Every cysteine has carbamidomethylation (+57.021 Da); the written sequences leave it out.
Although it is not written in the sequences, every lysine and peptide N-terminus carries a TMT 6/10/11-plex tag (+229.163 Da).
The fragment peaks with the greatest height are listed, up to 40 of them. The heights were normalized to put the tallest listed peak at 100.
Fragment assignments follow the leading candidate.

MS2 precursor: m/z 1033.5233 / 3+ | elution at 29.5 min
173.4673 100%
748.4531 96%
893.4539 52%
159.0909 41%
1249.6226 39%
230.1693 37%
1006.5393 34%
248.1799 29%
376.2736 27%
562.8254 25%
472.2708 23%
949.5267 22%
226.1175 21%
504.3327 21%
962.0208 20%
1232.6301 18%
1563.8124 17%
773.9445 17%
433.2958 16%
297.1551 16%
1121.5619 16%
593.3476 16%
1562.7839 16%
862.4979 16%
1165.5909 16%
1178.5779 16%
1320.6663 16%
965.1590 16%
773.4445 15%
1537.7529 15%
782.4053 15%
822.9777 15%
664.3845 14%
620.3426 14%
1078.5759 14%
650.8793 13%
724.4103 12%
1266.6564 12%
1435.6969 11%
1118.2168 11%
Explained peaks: y(5) 748.4531, b(6) 893.4539, Imm-W 159.0909, b(10) 1249.6226, intact tag 230.1693, b(7) 1006.5393, y(1) 376.2736, y(7) 949.5267, PQ internal 226.1175, y(3) 504.3327, y(2) 433.2958, PQA internal 297.1551, b(8) 1121.5619, b(3) 593.3476, y(13) 1562.7839, y(6) 862.4979, y(9) 1165.5909, b(9) 1178.5779, y(11)-NH3 1320.6663, b(4) 664.3845, y(8) 1078.5759, y(10) 1266.6564, b(11) 1435.6969
Proposed peptide: SYIANDLN[Deamidated]GAWTPQATSESNPFAGK
Reliability: 99%
Also possible: none close
PTMs: deamidation on N8
Molecular formula: C132[13C]8H210N32[15N]2O45
Monoisotopic mass: 3097.5398 Da
Cleavages seen: 18 of 24
From protein: Alpha-L-arabinofuranosidase (CTHT_0034750, G0S6F6)
Location: 244-268
Order not fixed by the main ion series: S1-I3, N5-D6, P13-A15, P21-F22

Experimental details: Sample source (organism): Thermochaetoides thermophila. The sample: strain: CGMCC 3.17990; material: mycelium; medium: CCM medium; time: 3 days growth; temperature: 30, 50 and 55 °C mixed in one TMT set; fraction: 10. The proteins underwent trypsin digestion. Instrument used: Q Exactive Plus. Fragmentation used: HCD.